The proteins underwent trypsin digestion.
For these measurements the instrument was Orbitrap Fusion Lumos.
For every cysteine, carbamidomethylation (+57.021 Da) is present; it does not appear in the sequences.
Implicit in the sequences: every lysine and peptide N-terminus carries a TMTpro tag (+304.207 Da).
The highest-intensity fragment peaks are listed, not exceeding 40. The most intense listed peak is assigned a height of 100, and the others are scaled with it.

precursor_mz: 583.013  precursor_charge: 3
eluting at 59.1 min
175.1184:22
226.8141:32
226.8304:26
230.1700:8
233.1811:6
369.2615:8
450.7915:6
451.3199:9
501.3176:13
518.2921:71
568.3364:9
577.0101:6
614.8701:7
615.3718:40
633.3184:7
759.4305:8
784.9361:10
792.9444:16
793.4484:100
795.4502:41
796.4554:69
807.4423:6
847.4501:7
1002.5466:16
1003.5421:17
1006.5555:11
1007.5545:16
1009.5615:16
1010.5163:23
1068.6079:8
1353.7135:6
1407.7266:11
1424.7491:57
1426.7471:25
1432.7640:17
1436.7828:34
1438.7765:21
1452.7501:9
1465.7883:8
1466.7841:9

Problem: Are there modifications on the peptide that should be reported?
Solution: No, nothing to report.

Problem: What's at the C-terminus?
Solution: Arginine, written R.

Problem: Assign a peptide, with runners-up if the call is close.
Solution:
1. KYTIDLTER | confident

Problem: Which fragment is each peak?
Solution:
y1: 175.1184
b1++: 369.2615
b2++: 450.7915
b3++: 501.3176
y4: 518.2921
parent-H2O+++: 577.0101
b5++: 615.3718
y5: 633.3184
y7: 847.4501
y8: 1010.5163

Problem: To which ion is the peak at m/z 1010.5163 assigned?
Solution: Assignment for m/z 1010.5163: y8, i.e. the last 8 residues (YTIDLTER), charge 1+.

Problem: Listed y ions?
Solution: y1, y4, y5, y7 and y8.

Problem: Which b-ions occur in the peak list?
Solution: b1, b2, b3 and b5.